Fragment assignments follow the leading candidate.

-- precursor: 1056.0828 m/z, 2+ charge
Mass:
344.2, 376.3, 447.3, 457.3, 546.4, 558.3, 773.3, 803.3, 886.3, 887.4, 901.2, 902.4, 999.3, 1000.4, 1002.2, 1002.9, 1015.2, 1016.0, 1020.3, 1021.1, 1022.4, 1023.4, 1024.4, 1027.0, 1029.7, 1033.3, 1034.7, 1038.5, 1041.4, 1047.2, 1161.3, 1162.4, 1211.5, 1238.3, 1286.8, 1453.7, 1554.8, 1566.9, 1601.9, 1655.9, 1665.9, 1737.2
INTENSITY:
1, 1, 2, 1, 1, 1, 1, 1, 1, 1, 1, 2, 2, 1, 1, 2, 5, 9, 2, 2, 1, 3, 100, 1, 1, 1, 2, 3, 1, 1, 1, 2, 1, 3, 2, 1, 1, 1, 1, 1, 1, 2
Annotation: -
Rank 1: (tmt)-NLTTNQFLM(ox)QEVAK(tmt)
Reliability: 0.90
Alternatives: none
Modifications: a TMT 6/10/11-plex tag on the N-terminus, oxidation on M9 and a TMT 6/10/11-plex tag on K14 | Calculated monoisotopic mass: 2110.1498 Da | Share of listed intensity explained: 0% | Backbone bonds with an ion: 0 of 13 | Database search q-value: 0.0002 | Source protein: Constitutive coactivator of PPAR-gamma-like protein 2 (FAM120C, Q9NX05) | Residues: 286-299 | Taxon: Homo sapiens | Observed mass: 2110.151 Da

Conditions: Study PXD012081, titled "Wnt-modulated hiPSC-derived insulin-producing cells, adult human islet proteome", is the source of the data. The sample is from Homo sapiens. Recorded for this sample: run type: fraction series; material: hiPSC-derived pancreatic endocrine cells and adult pancreatic islets (mixed in TMT pool); extract: basic pH reversed-phase peptide fraction. The proteins had been digested by trypsin. Recorded with CID fragmentation (instrument: Orbitrap Fusion). Fragment tolerance: 0.5 m/z.